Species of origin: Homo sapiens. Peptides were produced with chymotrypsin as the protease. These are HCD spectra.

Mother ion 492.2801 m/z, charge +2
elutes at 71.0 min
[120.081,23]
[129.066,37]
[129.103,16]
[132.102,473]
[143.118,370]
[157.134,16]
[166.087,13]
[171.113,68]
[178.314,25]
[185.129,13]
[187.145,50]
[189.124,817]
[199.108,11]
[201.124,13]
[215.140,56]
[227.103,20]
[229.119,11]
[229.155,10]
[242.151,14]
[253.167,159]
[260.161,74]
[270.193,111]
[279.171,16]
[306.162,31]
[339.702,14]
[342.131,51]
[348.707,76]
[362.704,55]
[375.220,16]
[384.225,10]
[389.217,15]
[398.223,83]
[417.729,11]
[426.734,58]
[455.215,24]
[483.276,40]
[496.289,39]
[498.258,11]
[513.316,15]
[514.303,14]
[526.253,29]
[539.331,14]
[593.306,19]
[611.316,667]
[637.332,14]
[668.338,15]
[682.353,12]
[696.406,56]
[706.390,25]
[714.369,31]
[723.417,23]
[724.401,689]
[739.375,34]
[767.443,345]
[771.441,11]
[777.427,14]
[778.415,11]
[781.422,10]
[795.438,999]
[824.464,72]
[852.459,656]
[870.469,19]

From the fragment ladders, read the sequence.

Converting the precursor at m/z 492.2801 (2+) to neutral mass gives 982.546 Da.

Starting from water plus a proton (19.018), the y series reads from the C-terminus:
y1 132.102: +113.084 = L/I
y2 189.124: +57.022 = G
y3 260.161: +71.037 = A
y ion 714.369: +454.208 = a gap (residues unknown)
y ion 870.469: +156.100 = R
End of the y ladder to MH+: 113.08 = L/I

b series from the N-terminal end, starting value H+ (1.007):
b2 270.193: +269.186 = a gap that fits L/I + R (order open)
b4 496.289: +226.096 = a gap that fits E + P (order open)
b5 611.316: +115.027 = D
b6 724.401: +113.085 = L/I
b7 795.438: +71.037 = A
b8 852.459: +57.021 = G
MH+ - H2O - last b ion: 113.08 = L/I

Combined: LR<226.096>DLAGL. These steps give only the mass of each gap. Read L as L or I.

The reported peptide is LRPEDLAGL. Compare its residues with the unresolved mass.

The gap of 226.096 is PE, calculated 226.095.
Its calculated mass is 982.545 Da, and the precursor gives 982.546.

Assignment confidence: very high, 99%
Annotated peaks: [(132.102, "y1"), (189.124, "y2"), (260.161, "y3"), (714.369, "y7"), (870.469, "y8"), (270.193, "b2"), (496.289, "b4"), (611.316, "b5"), (306.162, "b5^2+"), (724.401, "b6"), (362.704, "b6^2+"), (795.438, "b7"), (398.223, "b7^2+"), (852.459, "b8"), (426.734, "b8^2+"), (171.113, "y2-H2O"), (242.151, "y3-H2O"), (253.167, "b2-NH3"), (593.306, "b5-H2O"), (706.390, "b6-H2O"), (777.427, "b7-H2O"), (778.415, "b7-NH3"), (389.217, "b7-H2O^2+"), (417.729, "b8-H2O^2+"), (696.406, "a6"), (767.443, "a7"), (824.464, "a8"), (483.276, "precursor-H2O^2+"), (129.066, "internal AG"), (157.134, "internal LA-CO"), (185.129, "internal LA"), (199.108, "internal PE-CO"), (201.124, "internal DL-CO"), (227.103, "internal PE"), (229.119, "internal DL"), (342.131, "internal PED"), (455.215, "internal PEDL"), (526.253, "internal PEDLA")]